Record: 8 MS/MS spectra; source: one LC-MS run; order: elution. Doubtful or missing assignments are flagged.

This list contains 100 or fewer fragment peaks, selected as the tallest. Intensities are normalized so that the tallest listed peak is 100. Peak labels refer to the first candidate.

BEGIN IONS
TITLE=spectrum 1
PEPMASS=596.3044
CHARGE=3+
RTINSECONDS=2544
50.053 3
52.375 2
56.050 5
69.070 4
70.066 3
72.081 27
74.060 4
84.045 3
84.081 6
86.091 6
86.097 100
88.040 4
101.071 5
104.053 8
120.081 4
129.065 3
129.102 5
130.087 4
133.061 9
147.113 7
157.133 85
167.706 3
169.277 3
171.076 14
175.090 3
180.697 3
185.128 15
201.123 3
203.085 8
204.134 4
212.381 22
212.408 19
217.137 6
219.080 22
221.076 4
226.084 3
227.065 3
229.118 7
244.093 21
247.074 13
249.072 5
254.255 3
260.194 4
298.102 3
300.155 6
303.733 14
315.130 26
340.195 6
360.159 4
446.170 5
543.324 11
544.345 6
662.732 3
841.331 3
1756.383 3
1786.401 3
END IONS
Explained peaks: {"86.10": "Imm-L/I", "157.13": "a2", "315.13": "internal-DQA", "244.09": "internal-DQ", "185.13": "b2", "543.32": "y5", "203.09": "internal-AM", "104.05": "Imm-M", "147.11": "y1", "229.12": "internal-ID", "84.08": "Imm-K-NH3", "300.16": "b3", "340.20": "internal-PNK", "129.10": "y1-H2O", "101.07": "Imm-Q", "446.17": "internal-DQAM", "130.09": "y1-NH3", "204.13": "y2", "74.06": "y1 2+", "360.16": "internal-MID", "88.04": "Imm-D", "201.12": "internal-ID-CO", "175.09": "internal-AM-CO", "84.05": "Imm-Q-NH3", "70.07": "Imm-P"}
Possible identities:
1) AIDQAMIDLDGTPNKGK 90%
Calculated mass: 1785.8931 Da | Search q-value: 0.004 | Protein: Enolase (eno, A0A3F3HFR4)

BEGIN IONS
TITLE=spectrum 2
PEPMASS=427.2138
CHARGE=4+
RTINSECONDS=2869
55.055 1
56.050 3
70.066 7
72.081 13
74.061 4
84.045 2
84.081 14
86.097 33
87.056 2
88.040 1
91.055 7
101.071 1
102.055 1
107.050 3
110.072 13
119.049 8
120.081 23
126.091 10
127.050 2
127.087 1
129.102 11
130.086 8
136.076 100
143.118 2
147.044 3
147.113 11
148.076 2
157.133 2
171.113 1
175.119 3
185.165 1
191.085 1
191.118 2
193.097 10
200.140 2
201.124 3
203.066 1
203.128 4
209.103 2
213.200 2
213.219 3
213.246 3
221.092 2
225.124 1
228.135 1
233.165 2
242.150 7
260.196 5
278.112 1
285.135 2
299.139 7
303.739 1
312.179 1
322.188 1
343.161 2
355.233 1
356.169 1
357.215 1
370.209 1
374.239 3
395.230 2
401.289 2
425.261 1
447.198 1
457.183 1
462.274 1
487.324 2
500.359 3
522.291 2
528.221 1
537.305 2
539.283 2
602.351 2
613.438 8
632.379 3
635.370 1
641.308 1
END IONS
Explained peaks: {"136.08": "Imm-Y", "86.10": "Imm-L/I", "120.08": "Imm-F", "84.08": "Imm-K-NH3", "110.07": "Imm-H", "129.10": "y1-H2O", "147.11": "y1", "193.10": "internal-YG-CO", "130.09": "y1-NH3", "299.14": "a2", "260.20": "y2", "74.06": "y1 2+", "374.24": "y3", "487.32": "y4", "285.14": "internal-FH", "221.09": "internal-YG", "87.06": "Imm-N", "209.10": "internal-HA", "602.35": "y5", "522.29": "y9-NH3 2+", "200.14": "internal-IN-CO", "343.16": "internal-DIN", "356.17": "internal-FHA", "370.21": "y6 2+", "88.04": "Imm-D", "228.14": "internal-IN", "462.27": "y8 2+", "457.18": "internal-GDFH", "322.19": "internal-HAL", "357.22": "y3-NH3"}
Possible identities:
1) YYGDFHALHDINLK 99%
Calculated mass: 1704.8260 Da | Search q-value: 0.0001 | Protein: ATPase component (GlnQ) (FTRO_0041770, A0A3F3HG97)

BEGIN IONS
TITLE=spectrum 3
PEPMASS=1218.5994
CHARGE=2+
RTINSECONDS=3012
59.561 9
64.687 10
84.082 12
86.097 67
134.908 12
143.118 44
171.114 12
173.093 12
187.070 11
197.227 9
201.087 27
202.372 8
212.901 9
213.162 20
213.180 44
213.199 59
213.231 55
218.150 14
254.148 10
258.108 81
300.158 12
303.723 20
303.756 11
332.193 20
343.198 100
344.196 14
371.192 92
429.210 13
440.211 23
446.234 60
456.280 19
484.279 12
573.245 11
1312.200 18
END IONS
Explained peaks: {"343.20": "a4", "371.19": "b4", "258.11": "b3", "86.10": "Imm-L/I", "446.23": "y4", "143.12": "internal-GI-CO", "201.09": "b2", "332.19": "y3", "456.28": "a5", "218.15": "y2", "429.21": "y4-NH3", "300.16": "internal-EGI", "173.09": "a2", "484.28": "b5", "171.11": "internal-GI", "84.08": "Imm-K-NH3", "187.07": "internal-EG"}
Possible identities:
1) AEGIIDSITATAQTNSDTTVNNAK via the M+1 peak 90%
Calculated mass: 2434.1823 Da

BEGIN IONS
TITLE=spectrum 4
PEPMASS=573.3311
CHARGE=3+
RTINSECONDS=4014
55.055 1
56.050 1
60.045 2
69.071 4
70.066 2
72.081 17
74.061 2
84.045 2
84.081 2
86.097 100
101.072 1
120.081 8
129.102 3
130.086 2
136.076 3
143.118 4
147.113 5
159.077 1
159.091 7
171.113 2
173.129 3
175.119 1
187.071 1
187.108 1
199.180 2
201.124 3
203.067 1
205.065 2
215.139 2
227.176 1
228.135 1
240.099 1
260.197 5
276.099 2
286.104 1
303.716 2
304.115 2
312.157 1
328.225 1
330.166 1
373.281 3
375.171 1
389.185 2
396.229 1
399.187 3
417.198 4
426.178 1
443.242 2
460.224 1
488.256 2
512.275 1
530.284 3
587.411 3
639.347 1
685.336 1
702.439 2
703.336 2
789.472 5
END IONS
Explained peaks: {"86.10": "Imm-L/I", "72.08": "Imm-V", "147.11": "y1", "789.47": "y7", "260.20": "y2", "417.20": "internal-ISDT", "143.12": "a2", "373.28": "y3", "201.12": "internal-IS", "587.41": "y5", "129.10": "y1-H2O", "173.13": "internal-IS-CO", "389.19": "internal-AGM(ox)L", "304.12": "internal-SDT", "171.11": "b2", "74.06": "y1 2+", "215.14": "internal-TL", "130.09": "y1-NH3", "199.18": "internal-LI-CO", "703.34": "b8", "276.10": "internal-AGM(ox)", "702.44": "y6", "205.07": "internal-GM(ox)", "60.05": "Imm-S", "488.26": "b5", "84.08": "Imm-K-NH3", "330.17": "internal-DTL", "375.17": "b4", "227.18": "internal-LI", "159.08": "internal-AS", "328.23": "internal-TLL", "312.16": "internal-DTL-H2O", "203.07": "internal-SD", "639.35": "b8-CH4SO", "228.14": "b3", "286.10": "internal-SDT-H2O", "685.34": "b8-H2O"}
Possible identities:
1) VAGM(ox)LASGLISDTLLLK 99%
Calculated mass: 1716.9696 Da | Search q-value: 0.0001

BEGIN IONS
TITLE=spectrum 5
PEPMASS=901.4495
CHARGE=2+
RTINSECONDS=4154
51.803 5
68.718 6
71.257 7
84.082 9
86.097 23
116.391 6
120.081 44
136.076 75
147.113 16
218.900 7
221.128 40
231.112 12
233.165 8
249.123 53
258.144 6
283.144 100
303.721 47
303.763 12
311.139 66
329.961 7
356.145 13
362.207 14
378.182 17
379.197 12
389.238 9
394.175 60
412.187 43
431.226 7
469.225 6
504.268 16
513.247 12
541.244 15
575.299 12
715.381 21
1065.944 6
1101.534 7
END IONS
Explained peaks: {"283.14": "a2", "136.08": "Imm-Y", "311.14": "b2", "394.18": "b3-H2O", "249.12": "internal-FT", "120.08": "Imm-F", "412.19": "b3", "221.13": "internal-FT-CO", "86.10": "Imm-L/I", "504.27": "y4", "147.11": "y1", "541.24": "b4-H2O", "362.21": "internal-TFL", "356.15": "internal-PEE", "575.30": "y5", "231.11": "internal-FT-H2O", "389.24": "y3", "84.08": "Imm-K-NH3", "258.14": "y2-H2O"}
Possible identities:
1) YFTFLSPEEIADLEK 90%
Calculated mass: 1800.8822 Da | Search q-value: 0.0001 | Protein: Tyrosine--tRNA ligase (tyrS, A0A3F3HG44)

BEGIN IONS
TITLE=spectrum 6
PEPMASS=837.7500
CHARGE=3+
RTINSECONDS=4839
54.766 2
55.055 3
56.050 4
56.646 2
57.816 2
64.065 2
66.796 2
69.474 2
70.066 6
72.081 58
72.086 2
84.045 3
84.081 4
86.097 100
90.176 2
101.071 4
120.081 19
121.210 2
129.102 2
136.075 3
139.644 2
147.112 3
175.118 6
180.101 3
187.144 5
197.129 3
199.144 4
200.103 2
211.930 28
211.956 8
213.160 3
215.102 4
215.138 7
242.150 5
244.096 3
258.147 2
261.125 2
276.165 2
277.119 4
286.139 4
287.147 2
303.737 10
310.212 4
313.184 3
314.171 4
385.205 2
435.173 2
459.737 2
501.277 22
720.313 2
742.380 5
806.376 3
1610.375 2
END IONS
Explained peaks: {"86.10": "Imm-L/I", "72.08": "Imm-V", "501.28": "y4", "120.08": "Imm-F", "70.07": "Imm-P", "175.12": "y1", "742.38": "y7-CH4SO", "101.07": "Imm-Q", "286.14": "internal-VDA", "277.12": "internal-FE", "215.10": "internal-VD", "314.17": "internal-VVD", "199.14": "internal-VV", "806.38": "y7", "197.13": "b2-CH4SO", "213.16": "internal-VL", "84.05": "Imm-E-H2O", "261.13": "b2", "385.21": "internal-DGVL", "276.17": "y2", "435.17": "internal-M(ox)GMV"}
Possible identities:
1) IM(ox)GMVDGVLLVVDAFEGTM(ox)PQTR 85%
Calculated mass: 2510.2219 Da | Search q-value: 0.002 | Protein: Large ribosomal subunit assembly factor BipA (bipA, A0A3F3H0F6)

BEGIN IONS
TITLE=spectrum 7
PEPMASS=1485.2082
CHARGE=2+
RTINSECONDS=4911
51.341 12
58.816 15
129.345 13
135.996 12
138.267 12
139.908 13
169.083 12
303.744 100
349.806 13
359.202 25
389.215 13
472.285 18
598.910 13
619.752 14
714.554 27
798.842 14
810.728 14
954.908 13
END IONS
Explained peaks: {"359.20": "y3", "472.29": "y4"}
Possible identities:
1) DLAQDTVEMVLNFDDTTYEPTVLPSR 60%

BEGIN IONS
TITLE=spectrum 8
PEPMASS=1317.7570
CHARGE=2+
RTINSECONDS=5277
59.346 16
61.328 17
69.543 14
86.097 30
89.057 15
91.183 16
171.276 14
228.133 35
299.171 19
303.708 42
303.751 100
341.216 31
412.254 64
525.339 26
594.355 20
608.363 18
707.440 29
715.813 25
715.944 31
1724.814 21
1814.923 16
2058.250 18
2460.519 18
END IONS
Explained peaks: {"412.25": "b4", "228.13": "b2", "341.22": "b3", "86.10": "Imm-L/I", "525.34": "b5", "299.17": "internal-NIA"}
Possible identities:
1) INIAILTVPQGVAQEITDTLVAAGVK 60%

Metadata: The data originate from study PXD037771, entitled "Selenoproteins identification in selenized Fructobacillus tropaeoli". The origin of the sample is Fructobacillus tropaeoli. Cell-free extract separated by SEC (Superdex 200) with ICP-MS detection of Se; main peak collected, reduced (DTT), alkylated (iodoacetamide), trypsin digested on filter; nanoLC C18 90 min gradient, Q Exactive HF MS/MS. Sample details: strain: CRL 2034; material: cell-free extract; medium: MRSf; time: 24 h growth; extract: size-exclusion chromatography selenium peak fraction, trypsin digest. The protease used was trypsin. The instrument in this experiment was Q Exactive HF; ions were fragmented by HCD.